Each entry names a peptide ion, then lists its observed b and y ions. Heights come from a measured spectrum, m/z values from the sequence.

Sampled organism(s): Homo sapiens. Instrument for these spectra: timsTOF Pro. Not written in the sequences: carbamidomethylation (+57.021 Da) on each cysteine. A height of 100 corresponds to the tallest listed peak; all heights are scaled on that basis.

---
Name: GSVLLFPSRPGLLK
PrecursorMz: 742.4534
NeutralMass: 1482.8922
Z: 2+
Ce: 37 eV
peaks:
  244.129: 75  # b3
  260.197: 64  # y2
  357.213: 23  # b4
  470.297: 43  # b5
  527.355: 26  # y5
  617.366: 39  # b6
  770.488: 9  # y7
  867.541: 100  # y8
  1014.609: 21  # y9
  1127.693: 9  # y10

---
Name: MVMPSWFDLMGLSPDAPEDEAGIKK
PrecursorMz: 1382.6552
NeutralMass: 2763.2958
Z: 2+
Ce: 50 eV
peaks:
  275.208: 33  # y2
  732.321: 100  # b6
  986.515: 88  # y9
  994.416: 14  # b8
  1356.664: 30  # y13
  1408.646: 45  # b12

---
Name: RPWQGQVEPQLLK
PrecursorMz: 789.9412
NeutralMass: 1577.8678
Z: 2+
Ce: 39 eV
peaks:
  373.281: 100  # y3
  440.240: 66  # b3
  568.299: 41  # b4
  598.392: 97  # y5
  625.320: 16  # b5
  727.435: 34  # y6
  753.379: 48  # b6
  852.448: 66  # b7
  981.490: 49  # b8
  1078.543: 16  # b9
  1206.601: 56  # b10
  1319.686: 52  # b11
  1432.770: 77  # b12

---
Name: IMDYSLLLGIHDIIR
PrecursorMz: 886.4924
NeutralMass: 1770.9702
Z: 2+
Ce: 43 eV
peaks:
  360.159: 57  # b3
  401.287: 7  # y3
  516.314: 31  # y4
  523.222: 6  # b4
  610.254: 50  # b5
  653.373: 71  # y5
  723.338: 53  # b6
  766.457: 45  # y6
  823.478: 100  # y7
  836.422: 84  # b7
  936.562: 38  # y8
  949.506: 61  # b8
  1049.647: 48  # y9
  1162.731: 36  # y10
  1249.763: 19  # y11
  1527.853: 16  # y13